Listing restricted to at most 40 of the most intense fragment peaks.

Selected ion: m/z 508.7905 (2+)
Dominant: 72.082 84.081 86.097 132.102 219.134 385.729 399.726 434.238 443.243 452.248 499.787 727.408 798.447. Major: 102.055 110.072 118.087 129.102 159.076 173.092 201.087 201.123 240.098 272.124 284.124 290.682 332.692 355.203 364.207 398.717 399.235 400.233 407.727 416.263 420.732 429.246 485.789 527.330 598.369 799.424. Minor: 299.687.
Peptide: RELKAEASL (prob. 0.99)
Mods: none; Precursor error: +0.2 ppm; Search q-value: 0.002; Stretches of unproven order: R1-L3
Interpreted peaks:
y1: 132.102
y2: 219.134
b3: 399.235
b4: 527.330
b5: 598.369
b5++: 299.687
b6: 727.408
b6++: 364.207
b7: 798.447
b7++: 399.726
b8++: 443.243
y2-H2O: 201.123
b5-H2O++: 290.682
b6-H2O++: 355.203
b8-H2O++: 434.238
p-H2O++: 499.787
AS internal: 159.076
AE-CO internal: 173.092
AE internal: 201.087
AEA internal: 272.124
imm(K-NH3): 84.081
imm(L/I): 86.097
imm(E): 102.055

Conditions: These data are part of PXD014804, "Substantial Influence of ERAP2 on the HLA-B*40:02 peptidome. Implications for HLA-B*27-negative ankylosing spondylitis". The sample under study is from Homo sapiens. Enzyme: none (no digestion step). Instrument = Q Exactive; fragmentation = HCD.